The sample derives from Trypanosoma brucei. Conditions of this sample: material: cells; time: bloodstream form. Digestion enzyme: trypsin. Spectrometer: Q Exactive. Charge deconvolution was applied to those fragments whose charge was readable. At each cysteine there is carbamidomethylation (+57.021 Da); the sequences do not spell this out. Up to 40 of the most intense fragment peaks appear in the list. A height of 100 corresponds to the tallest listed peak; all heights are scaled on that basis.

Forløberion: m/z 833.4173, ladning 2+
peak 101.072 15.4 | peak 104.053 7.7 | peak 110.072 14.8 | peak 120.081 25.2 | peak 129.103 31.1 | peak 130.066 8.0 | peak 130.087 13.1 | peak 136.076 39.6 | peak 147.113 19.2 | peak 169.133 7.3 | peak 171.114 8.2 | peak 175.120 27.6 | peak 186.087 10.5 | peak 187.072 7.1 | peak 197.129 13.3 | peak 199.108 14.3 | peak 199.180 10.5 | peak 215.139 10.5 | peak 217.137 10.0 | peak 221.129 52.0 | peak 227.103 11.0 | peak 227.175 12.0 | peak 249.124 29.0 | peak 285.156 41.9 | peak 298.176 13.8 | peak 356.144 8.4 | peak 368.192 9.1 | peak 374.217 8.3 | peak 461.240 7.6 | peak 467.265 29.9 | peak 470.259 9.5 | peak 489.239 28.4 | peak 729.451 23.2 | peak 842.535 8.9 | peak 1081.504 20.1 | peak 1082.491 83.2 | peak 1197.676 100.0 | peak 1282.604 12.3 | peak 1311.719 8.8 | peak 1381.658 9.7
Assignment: NAVVTVPAYFN[Deamidated]DAQR
ID confidence: probable
Not ruled out: nothing close
Theoretical neutral mass: 1664.8158 Da | Precursor mass error: +2.5 ppm | Intensity explained: 42% | Bonds covered: 7 of 14 | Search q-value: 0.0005 | Protein's organism: Trypanosoma brucei
Fragment annotation:
y1+ +R 175.120
y3+ +AQ 374.217
y4+ +D 489.239
y9+ 1082.491
y11+ +TV 1282.604
y12+ +V 1381.658
b2+ +NA 186.087
b3+ +V 285.156
b5-H2O+ 467.265
TVP internal 298.176
imm. Q 101.072
imm. F 120.081
imm. Y 136.076